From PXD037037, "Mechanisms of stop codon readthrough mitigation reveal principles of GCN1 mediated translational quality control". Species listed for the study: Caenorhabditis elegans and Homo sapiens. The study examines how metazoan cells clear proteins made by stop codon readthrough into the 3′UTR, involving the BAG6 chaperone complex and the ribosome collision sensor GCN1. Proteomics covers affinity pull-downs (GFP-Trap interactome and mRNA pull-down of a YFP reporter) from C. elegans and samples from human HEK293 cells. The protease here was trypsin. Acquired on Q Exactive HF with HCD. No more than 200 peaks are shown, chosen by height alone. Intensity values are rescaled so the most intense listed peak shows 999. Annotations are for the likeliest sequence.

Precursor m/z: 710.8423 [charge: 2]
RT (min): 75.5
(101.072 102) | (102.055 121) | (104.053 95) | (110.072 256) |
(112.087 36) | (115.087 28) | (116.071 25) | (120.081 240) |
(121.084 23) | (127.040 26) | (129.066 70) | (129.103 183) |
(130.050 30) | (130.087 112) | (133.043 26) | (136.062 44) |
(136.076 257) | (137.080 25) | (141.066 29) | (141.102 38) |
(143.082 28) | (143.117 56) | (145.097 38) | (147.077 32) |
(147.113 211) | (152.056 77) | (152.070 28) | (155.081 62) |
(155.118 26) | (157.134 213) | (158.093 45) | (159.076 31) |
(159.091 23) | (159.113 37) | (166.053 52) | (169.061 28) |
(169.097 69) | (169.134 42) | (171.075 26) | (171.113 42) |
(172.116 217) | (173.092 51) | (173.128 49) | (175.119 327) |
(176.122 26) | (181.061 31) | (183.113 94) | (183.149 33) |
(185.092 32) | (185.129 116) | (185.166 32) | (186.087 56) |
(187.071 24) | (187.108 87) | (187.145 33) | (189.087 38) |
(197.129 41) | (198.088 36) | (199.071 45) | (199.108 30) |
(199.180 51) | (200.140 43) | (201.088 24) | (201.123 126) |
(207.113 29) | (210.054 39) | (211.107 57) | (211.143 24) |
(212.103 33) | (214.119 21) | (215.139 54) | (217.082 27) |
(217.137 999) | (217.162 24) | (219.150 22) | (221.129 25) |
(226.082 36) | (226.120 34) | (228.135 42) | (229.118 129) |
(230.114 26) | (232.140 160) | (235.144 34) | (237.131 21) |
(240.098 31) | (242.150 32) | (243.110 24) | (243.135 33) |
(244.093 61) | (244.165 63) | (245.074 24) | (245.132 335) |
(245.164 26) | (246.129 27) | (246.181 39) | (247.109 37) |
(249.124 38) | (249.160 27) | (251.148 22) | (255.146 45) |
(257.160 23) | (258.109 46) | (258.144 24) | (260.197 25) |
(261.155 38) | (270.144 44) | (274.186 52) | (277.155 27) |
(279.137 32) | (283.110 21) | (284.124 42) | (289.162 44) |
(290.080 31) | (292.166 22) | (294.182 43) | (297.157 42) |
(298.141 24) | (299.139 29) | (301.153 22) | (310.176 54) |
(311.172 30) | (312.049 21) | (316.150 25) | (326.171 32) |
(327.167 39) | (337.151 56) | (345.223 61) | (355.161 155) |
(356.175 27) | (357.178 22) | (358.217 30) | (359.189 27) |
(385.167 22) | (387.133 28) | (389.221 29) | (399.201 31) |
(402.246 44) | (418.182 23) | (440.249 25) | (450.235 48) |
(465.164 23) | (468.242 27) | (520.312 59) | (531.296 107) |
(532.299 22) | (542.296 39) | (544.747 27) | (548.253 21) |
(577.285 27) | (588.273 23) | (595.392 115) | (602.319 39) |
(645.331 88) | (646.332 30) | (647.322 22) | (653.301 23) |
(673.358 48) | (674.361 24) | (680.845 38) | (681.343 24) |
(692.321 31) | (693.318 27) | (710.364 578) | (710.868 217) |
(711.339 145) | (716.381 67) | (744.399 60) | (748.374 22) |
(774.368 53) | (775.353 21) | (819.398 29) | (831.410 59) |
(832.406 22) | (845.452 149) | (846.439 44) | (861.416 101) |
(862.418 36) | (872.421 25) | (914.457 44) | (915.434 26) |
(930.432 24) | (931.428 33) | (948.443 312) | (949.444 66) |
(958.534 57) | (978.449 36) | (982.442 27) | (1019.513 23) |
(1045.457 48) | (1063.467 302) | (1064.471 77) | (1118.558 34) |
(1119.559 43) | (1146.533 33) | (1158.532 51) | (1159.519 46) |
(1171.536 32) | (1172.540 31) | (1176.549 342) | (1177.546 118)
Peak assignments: {"175.119": "y(1)", "289.162": "y(2)", "402.246": "y(3)", "645.331": "y(5)", "774.368": "y(6)", "948.443": "y(8)", "1063.467": "y(9)", "1176.549": "y(10)", "245.132": "b(2)", "358.217": "b(3)", "158.093": "y(1)-17", "930.432": "y(8)-18", "1045.457": "y(9)-18", "1158.532": "y(10)-18", "1159.519": "y(10)-17", "217.137": "a(2)", "298.141": "int LDS-18", "316.150": "int LDS", "357.178": "int NEI", "102.055": "Imm-E", "104.053": "Imm-M", "112.087": "Imm-R-17", "176.122": "y(1) iso1", "646.332": "y(5) iso1", "949.444": "y(8) iso1", "1064.471": "y(9) iso1", "1177.546": "y(10) iso1"}
Candidate: MILDSSENEINR
How sure: 99%
PTMs: none
Chemical formula: C57H97N17O23S
Theoretical neutral mass: 1419.6664 Da
Precursor error: +2.6 ppm
Share of listed intensity explained: 29%
Species: Caenorhabditis elegans